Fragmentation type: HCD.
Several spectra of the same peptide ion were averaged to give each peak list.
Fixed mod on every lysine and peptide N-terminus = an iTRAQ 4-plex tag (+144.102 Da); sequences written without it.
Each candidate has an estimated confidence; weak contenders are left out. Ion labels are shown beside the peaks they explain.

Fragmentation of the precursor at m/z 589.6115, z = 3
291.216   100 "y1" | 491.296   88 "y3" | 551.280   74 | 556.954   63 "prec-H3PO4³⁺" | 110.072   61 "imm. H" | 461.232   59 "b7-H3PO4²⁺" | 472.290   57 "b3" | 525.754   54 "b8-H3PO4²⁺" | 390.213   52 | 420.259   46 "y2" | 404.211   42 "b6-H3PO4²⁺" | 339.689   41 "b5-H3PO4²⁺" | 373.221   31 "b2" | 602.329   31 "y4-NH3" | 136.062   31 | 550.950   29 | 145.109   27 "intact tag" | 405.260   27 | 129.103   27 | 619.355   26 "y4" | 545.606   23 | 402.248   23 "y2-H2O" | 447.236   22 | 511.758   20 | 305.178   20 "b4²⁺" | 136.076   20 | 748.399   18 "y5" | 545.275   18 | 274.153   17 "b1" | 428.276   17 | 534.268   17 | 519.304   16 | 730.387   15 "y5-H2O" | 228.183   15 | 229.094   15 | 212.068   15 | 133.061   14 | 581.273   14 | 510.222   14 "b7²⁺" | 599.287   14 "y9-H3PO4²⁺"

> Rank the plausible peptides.
EVVHS(ph)ENEQAEK
Estimated confidence: 0.99
Other contenders: -

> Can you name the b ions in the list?
b1, b2, b3, b4 and b7.